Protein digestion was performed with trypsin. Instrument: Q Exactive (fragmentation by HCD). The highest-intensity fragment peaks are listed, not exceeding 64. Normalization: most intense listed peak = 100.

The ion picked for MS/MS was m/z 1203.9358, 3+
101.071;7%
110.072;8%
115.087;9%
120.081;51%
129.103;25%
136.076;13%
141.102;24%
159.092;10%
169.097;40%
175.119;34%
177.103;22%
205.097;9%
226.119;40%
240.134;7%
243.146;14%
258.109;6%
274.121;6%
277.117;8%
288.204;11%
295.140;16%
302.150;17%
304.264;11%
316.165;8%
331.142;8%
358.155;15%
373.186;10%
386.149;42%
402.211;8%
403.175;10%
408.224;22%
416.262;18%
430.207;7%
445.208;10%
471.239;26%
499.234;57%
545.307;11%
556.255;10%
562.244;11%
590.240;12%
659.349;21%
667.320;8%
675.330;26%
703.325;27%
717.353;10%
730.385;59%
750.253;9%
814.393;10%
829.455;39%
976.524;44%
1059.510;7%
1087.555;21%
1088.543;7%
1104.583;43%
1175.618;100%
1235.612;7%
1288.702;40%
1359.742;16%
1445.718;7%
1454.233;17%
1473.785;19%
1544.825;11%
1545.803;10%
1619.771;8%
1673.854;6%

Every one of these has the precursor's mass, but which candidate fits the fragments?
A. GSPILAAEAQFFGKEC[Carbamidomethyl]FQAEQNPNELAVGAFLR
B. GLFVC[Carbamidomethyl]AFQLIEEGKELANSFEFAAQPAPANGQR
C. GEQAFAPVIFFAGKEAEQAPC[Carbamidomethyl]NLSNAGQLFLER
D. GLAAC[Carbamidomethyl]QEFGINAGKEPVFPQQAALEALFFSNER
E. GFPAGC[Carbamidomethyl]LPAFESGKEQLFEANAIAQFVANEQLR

Answer: E
Matched b and y ion counts: 3 for A, 1 for B, 1 for C, 1 for D and 22 for E.

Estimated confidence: very strong
Peak labels:
- imm(Q), 101.071
- imm(F), 120.081
- internal PA-CO, 141.102
- internal PA, 169.097
- y1, 175.119
- a2, 177.103
- b2, 205.097
- internal PAG, 226.119
- internal EQ, 258.109
- internal C[Carbamidomethyl]L, 274.121
- internal FE, 277.117
- y2, 288.204
- b3, 302.150
- internal FPA, 316.165
- internal GC[Carbamidomethyl]L, 331.142
- b4, 373.186
- internal PAGC[Carbamidomethyl], 386.149
- a5, 402.211
- y3, 416.262
- b5, 430.207
- internal PAFE, 445.208
- internal PAGC[Carbamidomethyl]L, 499.234
- y4, 545.307
- a6, 562.244
- b6, 590.240
- y5, 659.349
- a7, 675.330
- b7, 703.325
- y6, 730.385
- y7, 829.455
- y8, 976.524
- y9-NH3, 1087.555
- y9, 1104.583
- y10, 1175.618
- y11, 1288.702
- y12, 1359.742
- y26-NH3²⁺, 1445.718
- y26²⁺, 1454.233
- y13, 1473.785
- y14, 1544.825
- y15, 1673.854